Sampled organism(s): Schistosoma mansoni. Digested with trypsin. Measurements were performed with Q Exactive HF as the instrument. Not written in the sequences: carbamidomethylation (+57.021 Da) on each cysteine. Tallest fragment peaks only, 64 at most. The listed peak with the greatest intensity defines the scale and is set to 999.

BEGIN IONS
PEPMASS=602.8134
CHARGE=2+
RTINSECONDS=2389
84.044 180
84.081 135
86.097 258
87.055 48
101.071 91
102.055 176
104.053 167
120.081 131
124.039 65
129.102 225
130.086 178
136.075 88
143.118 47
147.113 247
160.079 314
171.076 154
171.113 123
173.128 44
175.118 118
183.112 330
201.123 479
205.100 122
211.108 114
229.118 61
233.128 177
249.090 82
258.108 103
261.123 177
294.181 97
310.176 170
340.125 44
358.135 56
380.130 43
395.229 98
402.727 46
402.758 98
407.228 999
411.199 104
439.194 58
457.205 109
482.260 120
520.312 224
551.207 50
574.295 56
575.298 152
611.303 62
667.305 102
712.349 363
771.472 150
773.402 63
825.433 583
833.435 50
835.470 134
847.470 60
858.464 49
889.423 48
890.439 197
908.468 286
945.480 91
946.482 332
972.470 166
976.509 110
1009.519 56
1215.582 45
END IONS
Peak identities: 147.113 (y1); 310.176 (y2); 407.228 (y3); 520.312 (y4); 847.470 (y7); 976.509 (y8); 229.118 (b2); 129.102 (y1-H2O); 130.086 (y1-NH3); 211.108 (b2-H2O); 667.305 (b6-H2O); 102.055 (a1); 201.123 (a2); 340.125 (internal ENN-H2O); 358.135 (internal ENN); 457.205 (internal VENN); 84.044 (immonium E-H2O); 84.081 (immonium K-NH3); 86.097 (immonium L/I); 87.055 (immonium N); 136.075 (immonium Y)
Best candidate: EVENNVLPYK - confident
Elemental formula: C54H85N13O18 | Calculated monoisotopic mass: 1203.6136 Da | Precursor mass error: -1.1 ppm | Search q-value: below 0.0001 | From protein: Putative cytochrome C oxidase polypeptide vib (C4Q820) | Organism: Schistosoma mansoni
Another precursor seems to contribute: MTM[Oxidation]LTESTFK, charge 2, m/z 602.78; its peaks: 294.181 (y2); 380.130 (b3); 395.229 (y3); 482.260 (y4); 611.303 (y5); 712.349 (y6); 825.433 (y7); 972.470 (y8)